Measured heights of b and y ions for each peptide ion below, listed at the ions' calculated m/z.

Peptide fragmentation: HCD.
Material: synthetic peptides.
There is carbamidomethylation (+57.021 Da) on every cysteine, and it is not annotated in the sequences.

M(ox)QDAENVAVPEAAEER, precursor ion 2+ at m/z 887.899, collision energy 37
```
175.119 : 233 = y1
276.101 : 169 = b2
304.162 : 238 = y2
391.128 : 256 = b3
433.204 : 31 = y3
462.165 : 124 = b4
504.241 : 52 = y4
575.278 : 254 = y5
591.208 : 65 = b5
704.321 : 34 = y6
705.251 : 26 = b6
801.374 : 1000 = y7
804.319 : 32 = b7
900.442 : 236 = y8
971.479 : 507 = y9
1070.548 : 154 = y10
1184.591 : 190 = y11
1313.633 : 111 = y12
1384.670 : 84 = y13
1499.697 : 79 = y14
```

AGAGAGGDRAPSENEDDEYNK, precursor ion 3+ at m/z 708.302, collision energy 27
```
129.066 : 124 = b2
147.113 : 24 = y1
200.103 : 98 = b3
257.124 : 136 = b4
261.156 : 45 = y2
328.162 : 131 = b5
385.183 : 21 = b6
392.688 : 22 = b10++
424.219 : 21 = y3
549.252 : 22 = b13++
553.262 : 33 = y4
668.289 : 39 = y5
670.268 : 58 = y11++
783.316 : 56 = y6
783.837 : 38 = y13++
841.350 : 34 = y14++
869.861 : 148 = y15++
898.372 : 1000 = y16++
912.358 : 25 = y7
933.890 : 355 = y17++
962.401 : 519 = y18++
997.920 : 55 = y19++
1026.401 : 125 = y8
1026.431 : 125 = y20++
1242.476 : 23 = y10
```

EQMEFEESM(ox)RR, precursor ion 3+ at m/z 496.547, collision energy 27
```
175.119 : 16 = y1
258.108 : 38 = b2
283.147 : 32 = y4++
347.669 : 86 = y5++
412.190 : 183 = y6++
485.724 : 655 = y7++
550.245 : 598 = y8++
615.766 : 1000 = y9++
679.795 : 24 = y10++
```

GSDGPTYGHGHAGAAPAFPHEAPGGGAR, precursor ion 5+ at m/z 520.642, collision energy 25
```
145.061 : 448 = b2
175.119 : 50 = y1
180.603 : 45 = y4++
246.156 : 28 = y2
257.640 : 160 = y6++
260.088 : 56 = b3
303.178 : 50 = y3
317.109 : 69 = b4
360.199 : 101 = y4
417.220 : 187 = y5
421.879 : 440 = y13+++
426.210 : 126 = y9++
445.558 : 74 = y14+++
469.237 : 37 = y15+++
474.736 : 493 = y10++
488.244 : 38 = y16+++
502.224 : 34 = b17+++
511.923 : 33 = y17+++
514.273 : 465 = y6
548.270 : 167 = y11++
576.617 : 50 = y19+++
583.789 : 132 = y12++
585.310 : 204 = y7
622.303 : 77 = y20+++
632.315 : 1000 = y13++
641.310 : 352 = y21+++
667.834 : 113 = y14++
668.787 : 145 = b15++
695.665 : 299 = y22+++
714.353 : 175 = y8
729.347 : 236 = y23+++
731.863 : 141 = y16++
752.832 : 85 = b17++
761.698 : 79 = y24+++
767.381 : 82 = y17++
851.412 : 53 = y9
943.422 : 42 = b20++
948.465 : 83 = y10
```

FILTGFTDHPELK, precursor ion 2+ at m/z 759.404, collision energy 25
```
147.113 : 151 = y1
260.197 : 125 = y2
261.160 : 920 = b2
374.244 : 186 = b3
475.292 : 96 = b4
486.292 : 318 = y4
522.261 : 68 = y9++
572.785 : 233 = y10++
623.351 : 154 = y5
629.327 : 1000 = y11++
685.869 : 124 = y12++
686.351 : 95 = b12++
738.378 : 249 = y6
839.426 : 254 = y7
986.494 : 250 = y8
1032.515 : 180 = b9
1043.516 : 594 = y9
1144.563 : 584 = y10
1257.647 : 568 = y11
```

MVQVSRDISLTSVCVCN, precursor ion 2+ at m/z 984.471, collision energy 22
```
293.091 : 1000 = y2
359.175 : 96 = b3
392.160 : 152 = y3
552.190 : 595 = y4
615.829 : 115 = b11++
651.259 : 145 = y5
738.291 : 200 = y6
788.895 : 78 = b14++
839.339 : 216 = y7
929.487 : 444 = b8
952.423 : 128 = y8
1016.519 : 202 = b9
1129.603 : 474 = b10
1230.651 : 524 = b11
1317.683 : 193 = b12
1416.752 : 882 = b13
1576.782 : 197 = b14
1675.851 : 411 = b15
```

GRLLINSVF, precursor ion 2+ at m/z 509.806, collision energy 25
```
166.086 : 737 = y1
265.155 : 102 = y2
327.214 : 8 = b3
334.216 : 34 = b6++
352.187 : 7 = y3
377.732 : 364 = b7++
427.266 : 49 = b8++
440.298 : 61 = b4
466.230 : 8 = y4
553.382 : 155 = b5
579.314 : 9 = y5
667.425 : 184 = b6
754.457 : 1000 = b7
853.525 : 945 = b8
```

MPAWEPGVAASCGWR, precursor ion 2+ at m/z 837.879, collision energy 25
```
175.119 : 12 = y1
229.101 : 21 = b2
300.138 : 129 = b3
486.217 : 87 = b4
530.753 : 84 = y10++
615.260 : 375 = b5
665.282 : 22 = y5
688.314 : 18 = y12++
736.320 : 47 = y6
769.334 : 20 = b7
772.359 : 163 = y14++
807.357 : 108 = y7
868.402 : 43 = b8
963.447 : 27 = y9
1060.499 : 1000 = y10
1189.542 : 229 = y11
1375.621 : 94 = y12
1446.658 : 62 = y13
```

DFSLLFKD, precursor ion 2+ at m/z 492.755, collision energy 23
```
134.045 : 54 = y1
262.140 : 292 = y2
263.103 : 386 = b2
350.135 : 167 = b3
409.208 : 292 = y3
426.237 : 21 = b7++
435.242 : 33 = y7++
463.219 : 62 = b4
522.292 : 320 = y4
576.303 : 60 = b5
635.376 : 239 = y5
722.408 : 1000 = y6
869.477 : 11 = y7
```

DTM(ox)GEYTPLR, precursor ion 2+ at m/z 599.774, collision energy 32
```
175.119 : 128 = y1
217.082 : 81 = b2
288.203 : 19 = y2
364.117 : 85 = b3
385.256 : 503 = y3
421.139 : 63 = b4
486.303 : 320 = y4
491.737 : 107 = y8++
542.261 : 24 = y9++
550.181 : 37 = b5
649.367 : 676 = y5
713.245 : 8 = b6
778.409 : 187 = y6
814.292 : 7 = b7
835.431 : 1000 = y7
982.466 : 114 = y8
```

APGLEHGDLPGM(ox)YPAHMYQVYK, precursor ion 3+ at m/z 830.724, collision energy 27
```
147.113 : 20 = y1
169.097 : 7 = b2
226.119 : 7 = b3
310.176 : 26 = y2
468.245 : 11 = b5
484.737 : 7 = y7++
522.759 : 10 = b11++
568.781 : 15 = y9++
596.277 : 11 = b12++
605.304 : 13 = b6
700.366 : 12 = y5
777.353 : 13 = b8
800.868 : 19 = y13++
831.407 : 1000 = y6
857.410 : 17 = y14++
890.437 : 24 = b9
943.434 : 10 = y16++
1011.964 : 20 = y17++
1039.503 : 7 = y8
1041.464 : 24 = b19++
1044.511 : 8 = b11
1076.485 : 12 = y18++
1090.998 : 22 = b20++
1133.027 : 6 = y19++
1136.556 : 22 = y9
1161.538 : 8 = y20++
1191.546 : 10 = b12
```